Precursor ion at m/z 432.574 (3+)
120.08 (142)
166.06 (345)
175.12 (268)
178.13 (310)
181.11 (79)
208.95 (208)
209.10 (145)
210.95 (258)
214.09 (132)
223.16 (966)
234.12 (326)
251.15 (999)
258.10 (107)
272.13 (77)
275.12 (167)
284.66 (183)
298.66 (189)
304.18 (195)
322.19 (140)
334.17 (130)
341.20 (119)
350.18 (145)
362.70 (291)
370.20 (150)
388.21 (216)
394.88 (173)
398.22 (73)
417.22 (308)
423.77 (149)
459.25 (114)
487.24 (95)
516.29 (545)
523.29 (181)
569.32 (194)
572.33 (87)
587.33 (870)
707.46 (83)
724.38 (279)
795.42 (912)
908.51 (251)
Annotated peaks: 175.12 -> y1 +R | 417.22 -> y3 +QN | 516.29 -> y4 +V | 587.33 -> y5 +A | 724.38 -> y6 +H | 362.70 -> y6^2 | 795.42 -> y7 +A | 398.22 -> y7^2 | 908.51 -> y8 +I | 523.29 -> y9^2 +H | 394.88 -> y10^3 +H | 251.15 -> b2 +LH | 388.21 -> b3 +H | 572.33 -> b5 +IA | 272.13 -> y2-NH3 | 370.20 -> b3-H2O | 223.16 -> a2 | 181.11 -> int(AH-CO) | 209.10 -> int(AH) | 275.12 -> int(HH) | 322.19 -> int(HIA) | 459.25 -> int(HHIA)
Best candidate: LHHIAHAVQNR
Match confidence: 0.99
Lower-ranked matches: n/a
PTMs: none; Chemical formula: C56H90N22O14; Order not shown by the fragments: Q9-N10

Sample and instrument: Protease used: trypsin. Instrument used: Orbitrap Fusion.